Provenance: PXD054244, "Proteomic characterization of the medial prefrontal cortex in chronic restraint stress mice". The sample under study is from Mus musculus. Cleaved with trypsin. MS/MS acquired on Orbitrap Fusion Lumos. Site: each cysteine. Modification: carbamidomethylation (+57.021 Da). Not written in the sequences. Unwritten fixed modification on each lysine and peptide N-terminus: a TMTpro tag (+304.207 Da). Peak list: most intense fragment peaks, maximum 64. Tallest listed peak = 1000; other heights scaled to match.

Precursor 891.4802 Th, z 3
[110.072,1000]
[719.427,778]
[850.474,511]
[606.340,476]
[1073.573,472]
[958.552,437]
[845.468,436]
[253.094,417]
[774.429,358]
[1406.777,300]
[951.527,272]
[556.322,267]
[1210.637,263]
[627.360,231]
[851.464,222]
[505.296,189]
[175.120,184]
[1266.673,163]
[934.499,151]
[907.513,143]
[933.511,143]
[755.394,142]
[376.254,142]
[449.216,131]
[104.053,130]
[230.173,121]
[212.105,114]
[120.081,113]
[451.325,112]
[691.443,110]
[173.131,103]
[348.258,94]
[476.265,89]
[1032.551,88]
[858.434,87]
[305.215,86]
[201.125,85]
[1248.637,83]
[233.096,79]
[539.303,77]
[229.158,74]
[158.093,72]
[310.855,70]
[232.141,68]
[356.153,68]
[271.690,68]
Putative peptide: AETLMTVTDPVHDIAFAPNLGR (secure)
Formula: C112[13C]7H191N29[15N]2O36S
Monoisotopic mass: 2671.3964 Da
Cleavages seen: 16 of 21
Source protein: Nucleoporin SEH1 (Seh1l, Q8R2U0)
Residues: 212-233
Organism: Mus musculus
Measured neutral mass: 2671.419 Da
What each peak is:
[110.072,1000] immonium H
[719.427,778] b4
[850.474,511] b5
[606.340,476] b3
[1073.573,472] y10
[958.552,437] y9
[845.468,436] y8
[253.094,417] internal HD
[774.429,358] y7
[1406.777,300] unassigned
[951.527,272] b6
[556.322,267] y5
[1210.637,263] y11
[627.360,231] y6
[851.464,222] unassigned
[505.296,189] b2
[175.120,184] y1
[1266.673,163] b9
[934.499,151] unassigned
[907.513,143] unassigned
[933.511,143] b6-H2O
[755.394,142] unassigned
[376.254,142] b1
[449.216,131] internal DPVH
[104.053,130] immonium M
[230.173,121] unassigned
[212.105,114] internal PN
[120.081,113] immonium F
[451.325,112] unassigned
[691.443,110] unassigned
[173.131,103] internal TV-CO
[348.258,94] a1
[476.265,89] unassigned
[1032.551,88] unassigned
[858.434,87] unassigned
[305.215,86] whole tag
[201.125,85] internal TV
[1248.637,83] unassigned
[233.096,79] internal MT
[539.303,77] unassigned
[229.158,74] unassigned
[158.093,72] y1-NH3
[310.855,70] unassigned
[232.141,68] y2
[356.153,68] unassigned
[271.690,68] unassigned